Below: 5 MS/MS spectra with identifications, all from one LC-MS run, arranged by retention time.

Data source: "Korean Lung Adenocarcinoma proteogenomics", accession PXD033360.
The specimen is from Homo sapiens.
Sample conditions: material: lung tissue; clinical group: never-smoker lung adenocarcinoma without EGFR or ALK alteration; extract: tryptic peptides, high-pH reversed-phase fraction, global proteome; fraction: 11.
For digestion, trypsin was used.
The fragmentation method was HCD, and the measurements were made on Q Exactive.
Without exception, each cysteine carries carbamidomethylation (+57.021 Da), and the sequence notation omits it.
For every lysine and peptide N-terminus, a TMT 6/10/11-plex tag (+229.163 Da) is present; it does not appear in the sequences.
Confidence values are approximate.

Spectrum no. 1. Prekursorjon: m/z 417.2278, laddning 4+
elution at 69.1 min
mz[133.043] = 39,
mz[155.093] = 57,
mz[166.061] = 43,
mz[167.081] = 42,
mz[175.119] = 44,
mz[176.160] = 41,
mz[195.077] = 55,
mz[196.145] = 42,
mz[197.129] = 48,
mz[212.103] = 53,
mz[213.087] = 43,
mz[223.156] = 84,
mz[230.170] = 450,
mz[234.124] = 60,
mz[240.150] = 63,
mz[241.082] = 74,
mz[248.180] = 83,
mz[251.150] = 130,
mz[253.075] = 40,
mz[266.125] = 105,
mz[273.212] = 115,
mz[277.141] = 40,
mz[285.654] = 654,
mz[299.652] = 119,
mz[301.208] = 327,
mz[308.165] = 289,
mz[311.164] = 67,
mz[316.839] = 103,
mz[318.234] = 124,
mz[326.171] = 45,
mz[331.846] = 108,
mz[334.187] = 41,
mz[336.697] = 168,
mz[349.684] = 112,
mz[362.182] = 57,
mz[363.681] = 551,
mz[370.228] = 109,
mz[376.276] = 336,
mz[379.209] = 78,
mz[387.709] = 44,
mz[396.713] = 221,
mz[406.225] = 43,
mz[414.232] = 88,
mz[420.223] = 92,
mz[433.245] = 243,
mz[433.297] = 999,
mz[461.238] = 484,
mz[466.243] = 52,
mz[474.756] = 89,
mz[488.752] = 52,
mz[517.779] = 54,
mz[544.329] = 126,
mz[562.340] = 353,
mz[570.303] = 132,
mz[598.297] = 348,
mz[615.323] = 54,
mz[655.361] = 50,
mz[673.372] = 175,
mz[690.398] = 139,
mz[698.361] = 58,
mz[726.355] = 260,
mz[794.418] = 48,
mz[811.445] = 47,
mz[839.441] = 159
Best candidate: ACHQLHQEGK
Estimated probability: 99%
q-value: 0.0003 | Order not shown by the fragments: none
Assigned peaks:
mz[133.043] = 39 C(cam) immonium,
mz[155.093] = 57 n/a,
mz[166.061] = 43 n/a,
mz[167.081] = 42 n/a,
mz[175.119] = 44 n/a,
mz[176.160] = 41 n/a,
mz[195.077] = 55 n/a,
mz[196.145] = 42 n/a,
mz[197.129] = 48 n/a,
mz[212.103] = 53 n/a,
mz[213.087] = 43 n/a,
mz[223.156] = 84 internal-LH-CO,
mz[230.170] = 450 cleaved tag,
mz[234.124] = 60 n/a,
mz[240.150] = 63 n/a,
mz[241.082] = 74 n/a,
mz[248.180] = 83 n/a,
mz[251.150] = 130 internal-LH,
mz[253.075] = 40 n/a,
mz[266.125] = 105 internal-HQ,
mz[273.212] = 115 a1,
mz[277.141] = 40 n/a,
mz[285.654] = 654 n/a,
mz[299.652] = 119 b3^2+,
mz[301.208] = 327 b1,
mz[308.165] = 289 n/a,
mz[311.164] = 67 n/a,
mz[316.839] = 103 n/a,
mz[318.234] = 124 n/a,
mz[326.171] = 45 b6^3+,
mz[331.846] = 108 n/a,
mz[334.187] = 41 n/a,
mz[336.697] = 168 y4-H2O^2+,
mz[349.684] = 112 n/a,
mz[362.182] = 57 n/a,
mz[363.681] = 551 b4^2+,
mz[370.228] = 109 n/a,
mz[376.276] = 336 y1,
mz[379.209] = 78 internal-HQL,
mz[387.709] = 44 n/a,
mz[396.713] = 221 n/a,
mz[406.225] = 43 n/a,
mz[414.232] = 88 y5^2+,
mz[420.223] = 92 b5^2+,
mz[433.245] = 243 a2,
mz[433.297] = 999 y2,
mz[461.238] = 484 b2,
mz[466.243] = 52 n/a,
mz[474.756] = 89 n/a,
mz[488.752] = 52 b6^2+,
mz[517.779] = 54 n/a,
mz[544.329] = 126 y3-H2O,
mz[562.340] = 353 y3,
mz[570.303] = 132 a3,
mz[598.297] = 348 b3,
mz[615.323] = 54 n/a,
mz[655.361] = 50 n/a,
mz[673.372] = 175 y4-NH3,
mz[690.398] = 139 y4,
mz[698.361] = 58 a4,
mz[726.355] = 260 b4,
mz[794.418] = 48 n/a,
mz[811.445] = 47 a5,
mz[839.441] = 159 b5

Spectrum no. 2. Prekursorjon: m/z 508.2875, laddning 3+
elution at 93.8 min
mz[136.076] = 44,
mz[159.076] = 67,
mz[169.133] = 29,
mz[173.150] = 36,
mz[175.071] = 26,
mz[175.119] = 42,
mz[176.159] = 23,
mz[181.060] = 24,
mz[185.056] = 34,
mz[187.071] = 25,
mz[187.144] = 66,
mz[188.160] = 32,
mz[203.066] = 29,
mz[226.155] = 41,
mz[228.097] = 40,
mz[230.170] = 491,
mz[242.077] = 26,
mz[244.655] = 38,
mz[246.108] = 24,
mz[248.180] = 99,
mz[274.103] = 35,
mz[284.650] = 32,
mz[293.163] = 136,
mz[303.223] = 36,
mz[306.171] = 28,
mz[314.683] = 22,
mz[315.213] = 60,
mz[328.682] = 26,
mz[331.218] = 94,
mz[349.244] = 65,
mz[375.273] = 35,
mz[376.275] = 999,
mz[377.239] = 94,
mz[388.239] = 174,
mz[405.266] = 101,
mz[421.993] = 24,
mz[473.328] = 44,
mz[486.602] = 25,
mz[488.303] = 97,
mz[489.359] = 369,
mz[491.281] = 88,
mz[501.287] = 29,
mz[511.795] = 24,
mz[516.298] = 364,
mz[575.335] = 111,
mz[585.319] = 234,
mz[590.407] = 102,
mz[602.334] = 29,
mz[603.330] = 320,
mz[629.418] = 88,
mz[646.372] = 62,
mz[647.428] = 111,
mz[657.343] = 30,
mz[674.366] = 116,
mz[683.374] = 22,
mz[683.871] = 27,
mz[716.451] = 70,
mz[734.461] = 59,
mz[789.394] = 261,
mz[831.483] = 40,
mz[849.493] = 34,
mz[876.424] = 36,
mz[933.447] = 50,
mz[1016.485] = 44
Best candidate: TGQSADSGTIK
Estimated probability: 99%
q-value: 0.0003 | Order not shown by the fragments: none
Assigned peaks:
mz[136.076] = 44 n/a,
mz[159.076] = 67 internal-SA,
mz[169.133] = 29 n/a,
mz[173.150] = 36 n/a,
mz[175.071] = 26 internal-DS-CO,
mz[175.119] = 42 n/a,
mz[176.159] = 23 n/a,
mz[181.060] = 24 n/a,
mz[185.056] = 34 internal-DS-H2O,
mz[187.071] = 25 internal-AD,
mz[187.144] = 66 n/a,
mz[188.160] = 32 n/a,
mz[203.066] = 29 internal-DS,
mz[226.155] = 41 n/a,
mz[228.097] = 40 internal-SGT-H2O,
mz[230.170] = 491 cleaved tag,
mz[242.077] = 26 n/a,
mz[244.655] = 38 n/a,
mz[246.108] = 24 internal-SGT,
mz[248.180] = 99 n/a,
mz[274.103] = 35 internal-SAD,
mz[284.650] = 32 n/a,
mz[293.163] = 136 n/a,
mz[303.223] = 36 a1,
mz[306.171] = 28 n/a,
mz[314.683] = 22 n/a,
mz[315.213] = 60 y4-H2O^2+,
mz[328.682] = 26 n/a,
mz[331.218] = 94 b1,
mz[349.244] = 65 n/a,
mz[375.273] = 35 n/a,
mz[376.275] = 999 y1,
mz[377.239] = 94 n/a,
mz[388.239] = 174 b2,
mz[405.266] = 101 n/a,
mz[421.993] = 24 n/a,
mz[473.328] = 44 n/a,
mz[486.602] = 25 n/a,
mz[488.303] = 97 a3,
mz[489.359] = 369 y2,
mz[491.281] = 88 n/a,
mz[501.287] = 29 n/a,
mz[511.795] = 24 n/a,
mz[516.298] = 364 b3,
mz[575.335] = 111 a4,
mz[585.319] = 234 b4-H2O,
mz[590.407] = 102 y3,
mz[602.334] = 29 n/a,
mz[603.330] = 320 b4,
mz[629.418] = 88 y4-H2O,
mz[646.372] = 62 a5,
mz[647.428] = 111 y4,
mz[657.343] = 30 b5-NH3,
mz[674.366] = 116 b5,
mz[683.374] = 22 n/a,
mz[683.871] = 27 n/a,
mz[716.451] = 70 y5-H2O,
mz[734.461] = 59 y5,
mz[789.394] = 261 b6,
mz[831.483] = 40 y6-H2O,
mz[849.493] = 34 y6,
mz[876.424] = 36 b7,
mz[933.447] = 50 b8,
mz[1016.485] = 44 b9-H2O

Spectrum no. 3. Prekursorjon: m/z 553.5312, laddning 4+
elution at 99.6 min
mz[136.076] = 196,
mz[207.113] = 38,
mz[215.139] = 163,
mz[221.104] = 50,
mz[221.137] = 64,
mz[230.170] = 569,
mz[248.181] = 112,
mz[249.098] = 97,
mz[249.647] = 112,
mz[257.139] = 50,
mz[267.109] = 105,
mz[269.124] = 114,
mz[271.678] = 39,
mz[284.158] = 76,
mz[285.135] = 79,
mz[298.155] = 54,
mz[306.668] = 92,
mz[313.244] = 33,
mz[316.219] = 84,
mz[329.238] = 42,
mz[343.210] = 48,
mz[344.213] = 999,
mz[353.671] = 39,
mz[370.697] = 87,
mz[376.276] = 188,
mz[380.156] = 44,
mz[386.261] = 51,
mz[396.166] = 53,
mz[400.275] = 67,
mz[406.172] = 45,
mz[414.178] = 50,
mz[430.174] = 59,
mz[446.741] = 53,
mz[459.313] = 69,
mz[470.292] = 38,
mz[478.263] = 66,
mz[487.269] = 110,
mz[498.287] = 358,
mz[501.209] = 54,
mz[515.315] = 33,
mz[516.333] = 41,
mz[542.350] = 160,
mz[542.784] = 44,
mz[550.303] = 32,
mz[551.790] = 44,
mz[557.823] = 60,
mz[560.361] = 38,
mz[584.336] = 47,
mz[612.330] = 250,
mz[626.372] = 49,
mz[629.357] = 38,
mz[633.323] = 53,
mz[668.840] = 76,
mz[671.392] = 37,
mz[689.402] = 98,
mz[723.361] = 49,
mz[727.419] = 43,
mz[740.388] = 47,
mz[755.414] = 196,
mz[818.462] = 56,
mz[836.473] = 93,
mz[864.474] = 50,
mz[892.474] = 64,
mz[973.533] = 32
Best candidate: NPGNQAAYEHFETM(+15.99)K
Estimated probability: 90%
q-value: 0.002 | Order not shown by the fragments: P2-G3, A6-M14
Assigned peaks:
mz[136.076] = 196 Y immonium,
mz[207.113] = 38 n/a,
mz[215.139] = 163 n/a,
mz[221.104] = 50 n/a,
mz[221.137] = 64 n/a,
mz[230.170] = 569 cleaved tag,
mz[248.181] = 112 n/a,
mz[249.098] = 97 n/a,
mz[249.647] = 112 n/a,
mz[257.139] = 50 n/a,
mz[267.109] = 105 n/a,
mz[269.124] = 114 internal-PGN,
mz[271.678] = 39 n/a,
mz[284.158] = 76 n/a,
mz[285.135] = 79 n/a,
mz[298.155] = 54 n/a,
mz[306.668] = 92 n/a,
mz[313.244] = 33 n/a,
mz[316.219] = 84 a1,
mz[329.238] = 42 n/a,
mz[343.210] = 48 n/a,
mz[344.213] = 999 b1,
mz[353.671] = 39 n/a,
mz[370.697] = 87 n/a,
mz[376.276] = 188 y1,
mz[380.156] = 44 n/a,
mz[386.261] = 51 n/a,
mz[396.166] = 53 internal-EHF-H2O,
mz[400.275] = 67 n/a,
mz[406.172] = 45 n/a,
mz[414.178] = 50 internal-EHF,
mz[430.174] = 59 internal-YEH,
mz[446.741] = 53 n/a,
mz[459.313] = 69 y2-CH4SO,
mz[470.292] = 38 a3,
mz[478.263] = 66 n/a,
mz[487.269] = 110 n/a,
mz[498.287] = 358 b3,
mz[501.209] = 54 internal-AYEH,
mz[515.315] = 33 n/a,
mz[516.333] = 41 n/a,
mz[542.350] = 160 n/a,
mz[542.784] = 44 n/a,
mz[550.303] = 32 n/a,
mz[551.790] = 44 n/a,
mz[557.823] = 60 n/a,
mz[560.361] = 38 y3-CH4SO,
mz[584.336] = 47 a4,
mz[612.330] = 250 b4,
mz[626.372] = 49 n/a,
mz[629.357] = 38 n/a,
mz[633.323] = 53 n/a,
mz[668.840] = 76 n/a,
mz[671.392] = 37 n/a,
mz[689.402] = 98 y4-CH4SO,
mz[723.361] = 49 b5-NH3,
mz[727.419] = 43 n/a,
mz[740.388] = 47 b5,
mz[755.414] = 196 n/a,
mz[818.462] = 56 n/a,
mz[836.473] = 93 y5-CH4SO,
mz[864.474] = 50 n/a,
mz[892.474] = 64 n/a,
mz[973.533] = 32 y6-CH4SO

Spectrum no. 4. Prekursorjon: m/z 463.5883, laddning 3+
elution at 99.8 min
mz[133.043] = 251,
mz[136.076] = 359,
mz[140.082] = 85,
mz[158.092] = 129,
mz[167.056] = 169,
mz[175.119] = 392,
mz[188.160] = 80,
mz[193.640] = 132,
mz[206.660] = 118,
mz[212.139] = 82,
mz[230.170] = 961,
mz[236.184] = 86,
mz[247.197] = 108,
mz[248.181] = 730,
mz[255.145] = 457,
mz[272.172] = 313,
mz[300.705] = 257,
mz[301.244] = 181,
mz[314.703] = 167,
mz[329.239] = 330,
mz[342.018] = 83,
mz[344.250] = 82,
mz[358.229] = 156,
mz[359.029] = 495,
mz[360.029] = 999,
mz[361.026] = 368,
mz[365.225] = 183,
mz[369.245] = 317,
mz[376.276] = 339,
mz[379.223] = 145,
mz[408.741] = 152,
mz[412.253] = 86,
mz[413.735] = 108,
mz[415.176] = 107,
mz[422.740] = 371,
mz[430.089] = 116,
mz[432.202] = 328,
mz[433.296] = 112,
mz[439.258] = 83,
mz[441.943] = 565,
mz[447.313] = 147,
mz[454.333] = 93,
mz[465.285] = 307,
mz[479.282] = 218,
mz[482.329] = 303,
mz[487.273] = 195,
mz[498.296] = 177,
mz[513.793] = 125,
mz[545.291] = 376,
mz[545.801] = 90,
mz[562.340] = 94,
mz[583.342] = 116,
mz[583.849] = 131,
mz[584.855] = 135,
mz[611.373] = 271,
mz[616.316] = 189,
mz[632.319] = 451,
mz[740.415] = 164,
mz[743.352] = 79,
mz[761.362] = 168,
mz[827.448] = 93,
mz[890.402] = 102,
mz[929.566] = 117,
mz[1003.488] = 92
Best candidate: RLEESLCPR
Estimated probability: 99%
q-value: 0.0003 | Order not shown by the fragments: none
Assigned peaks:
mz[133.043] = 251 C(cam) immonium,
mz[136.076] = 359 n/a,
mz[140.082] = 85 n/a,
mz[158.092] = 129 y1-NH3,
mz[167.056] = 169 n/a,
mz[175.119] = 392 y1,
mz[188.160] = 80 n/a,
mz[193.640] = 132 b1^2+,
mz[206.660] = 118 n/a,
mz[212.139] = 82 n/a,
mz[230.170] = 961 cleaved tag,
mz[236.184] = 86 n/a,
mz[247.197] = 108 n/a,
mz[248.181] = 730 n/a,
mz[255.145] = 457 y2-NH3,
mz[272.172] = 313 y2,
mz[300.705] = 257 n/a,
mz[301.244] = 181 n/a,
mz[314.703] = 167 b3^2+,
mz[329.239] = 330 n/a,
mz[342.018] = 83 n/a,
mz[344.250] = 82 n/a,
mz[358.229] = 156 n/a,
mz[359.029] = 495 n/a,
mz[360.029] = 999 n/a,
mz[361.026] = 368 n/a,
mz[365.225] = 183 n/a,
mz[369.245] = 317 n/a,
mz[376.276] = 339 n/a,
mz[379.223] = 145 b4^2+,
mz[408.741] = 152 n/a,
mz[412.253] = 86 n/a,
mz[413.735] = 108 b5-H2O^2+,
mz[415.176] = 107 y3-NH3,
mz[422.740] = 371 b5^2+,
mz[430.089] = 116 n/a,
mz[432.202] = 328 y3,
mz[433.296] = 112 n/a,
mz[439.258] = 83 n/a,
mz[441.943] = 565 n/a,
mz[447.313] = 147 n/a,
mz[454.333] = 93 n/a,
mz[465.285] = 307 n/a,
mz[479.282] = 218 b6^2+,
mz[482.329] = 303 b2-NH3,
mz[487.273] = 195 n/a,
mz[498.296] = 177 n/a,
mz[513.793] = 125 n/a,
mz[545.291] = 376 y4,
mz[545.801] = 90 n/a,
mz[562.340] = 94 n/a,
mz[583.342] = 116 n/a,
mz[583.849] = 131 n/a,
mz[584.855] = 135 n/a,
mz[611.373] = 271 b3-NH3,
mz[616.316] = 189 n/a,
mz[632.319] = 451 y5,
mz[740.415] = 164 b4-NH3,
mz[743.352] = 79 y6-H2O,
mz[761.362] = 168 y6,
mz[827.448] = 93 b5-NH3,
mz[890.402] = 102 y7,
mz[929.566] = 117 n/a,
mz[1003.488] = 92 y8

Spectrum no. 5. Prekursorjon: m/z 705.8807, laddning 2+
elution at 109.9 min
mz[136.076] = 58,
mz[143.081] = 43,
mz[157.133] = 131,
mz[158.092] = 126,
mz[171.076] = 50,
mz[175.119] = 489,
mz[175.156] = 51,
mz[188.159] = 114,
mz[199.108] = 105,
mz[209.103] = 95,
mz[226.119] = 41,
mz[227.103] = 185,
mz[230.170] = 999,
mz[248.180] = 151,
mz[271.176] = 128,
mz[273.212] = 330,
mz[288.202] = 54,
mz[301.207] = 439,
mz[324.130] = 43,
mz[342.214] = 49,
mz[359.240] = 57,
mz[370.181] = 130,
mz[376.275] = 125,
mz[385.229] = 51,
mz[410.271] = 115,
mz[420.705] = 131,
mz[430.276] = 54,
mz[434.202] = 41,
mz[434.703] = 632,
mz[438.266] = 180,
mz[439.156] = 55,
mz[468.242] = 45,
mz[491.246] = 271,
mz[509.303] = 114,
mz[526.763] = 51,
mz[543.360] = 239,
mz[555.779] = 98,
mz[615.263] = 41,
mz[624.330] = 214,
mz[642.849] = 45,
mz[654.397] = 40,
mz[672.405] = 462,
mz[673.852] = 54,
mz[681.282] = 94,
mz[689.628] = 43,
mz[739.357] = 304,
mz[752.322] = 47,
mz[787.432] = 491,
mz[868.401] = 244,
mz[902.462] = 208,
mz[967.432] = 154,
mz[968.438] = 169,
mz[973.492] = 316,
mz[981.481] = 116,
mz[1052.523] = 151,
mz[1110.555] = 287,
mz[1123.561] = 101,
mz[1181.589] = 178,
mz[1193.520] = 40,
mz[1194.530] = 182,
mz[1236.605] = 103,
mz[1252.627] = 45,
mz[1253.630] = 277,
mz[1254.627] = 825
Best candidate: AHADDELAALR
Estimated probability: 99%
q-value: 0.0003 | Order not shown by the fragments: none
Assigned peaks:
mz[136.076] = 58 n/a,
mz[143.081] = 43 internal-AA,
mz[157.133] = 131 n/a,
mz[158.092] = 126 y1-NH3,
mz[171.076] = 50 n/a,
mz[175.119] = 489 y1,
mz[175.156] = 51 n/a,
mz[188.159] = 114 n/a,
mz[199.108] = 105 n/a,
mz[209.103] = 95 internal-HA,
mz[226.119] = 41 n/a,
mz[227.103] = 185 n/a,
mz[230.170] = 999 cleaved tag,
mz[248.180] = 151 n/a,
mz[271.176] = 128 y2-NH3,
mz[273.212] = 330 a1,
mz[288.202] = 54 y2,
mz[301.207] = 439 b1,
mz[324.130] = 43 internal-HAD,
mz[342.214] = 49 y3-NH3,
mz[359.240] = 57 y3,
mz[370.181] = 130 b5^2+,
mz[376.275] = 125 n/a,
mz[385.229] = 51 n/a,
mz[410.271] = 115 a2,
mz[420.705] = 131 n/a,
mz[430.276] = 54 y4,
mz[434.202] = 41 n/a,
mz[434.703] = 632 b6^2+,
mz[438.266] = 180 b2,
mz[439.156] = 55 internal-HADD,
mz[468.242] = 45 n/a,
mz[491.246] = 271 b7^2+,
mz[509.303] = 114 b3,
mz[526.763] = 51 b8^2+,
mz[543.360] = 239 y5,
mz[555.779] = 98 y10^2+,
mz[615.263] = 41 n/a,
mz[624.330] = 214 b4,
mz[642.849] = 45 n/a,
mz[654.397] = 40 y6-H2O,
mz[672.405] = 462 y6,
mz[673.852] = 54 n/a,
mz[681.282] = 94 n/a,
mz[689.628] = 43 n/a,
mz[739.357] = 304 b5,
mz[752.322] = 47 n/a,
mz[787.432] = 491 y7,
mz[868.401] = 244 b6,
mz[902.462] = 208 y8,
mz[967.432] = 154 n/a,
mz[968.438] = 169 n/a,
mz[973.492] = 316 y9,
mz[981.481] = 116 b7,
mz[1052.523] = 151 b8,
mz[1110.555] = 287 y10,
mz[1123.561] = 101 b9,
mz[1181.589] = 178 n/a,
mz[1193.520] = 40 n/a,
mz[1194.530] = 182 n/a,
mz[1236.605] = 103 n/a,
mz[1252.627] = 45 n/a,
mz[1253.630] = 277 n/a,
mz[1254.627] = 825 n/a